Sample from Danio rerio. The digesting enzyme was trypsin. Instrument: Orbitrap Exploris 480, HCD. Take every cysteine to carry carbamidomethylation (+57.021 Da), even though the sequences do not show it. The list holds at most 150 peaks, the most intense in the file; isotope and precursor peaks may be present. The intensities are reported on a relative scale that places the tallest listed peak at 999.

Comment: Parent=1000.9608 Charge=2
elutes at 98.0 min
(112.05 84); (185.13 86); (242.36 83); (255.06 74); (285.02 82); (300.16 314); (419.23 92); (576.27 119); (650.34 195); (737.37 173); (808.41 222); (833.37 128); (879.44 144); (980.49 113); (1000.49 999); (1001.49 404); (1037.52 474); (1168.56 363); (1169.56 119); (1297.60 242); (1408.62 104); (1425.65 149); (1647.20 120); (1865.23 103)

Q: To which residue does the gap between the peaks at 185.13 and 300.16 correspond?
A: Here the gap is 115.03, a match for aspartate (D) with its residue mass of 115.03.

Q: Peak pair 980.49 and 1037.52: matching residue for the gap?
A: Taking the difference yields 57.03, in agreement with glycine (G), residue mass 57.02.

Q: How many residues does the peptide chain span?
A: 19 residues in total.

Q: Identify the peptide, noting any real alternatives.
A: ALDFEQEMGTAASSSSLEK
Conf.: near certain, 99%

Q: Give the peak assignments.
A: 650.34 = y6 | 737.37 = y7 | 808.41 = y8 | 879.44 = y9 | 980.49 = y10 | 1037.52 = y11 | 1168.56 = y12 | 1297.60 = y13 | 1425.65 = y14 | 185.13 = b2 | 300.16 = b3 | 576.27 = b5 | 833.37 = b7 | 1408.62 = y14-NH3 | 1169.56 = y12 isotope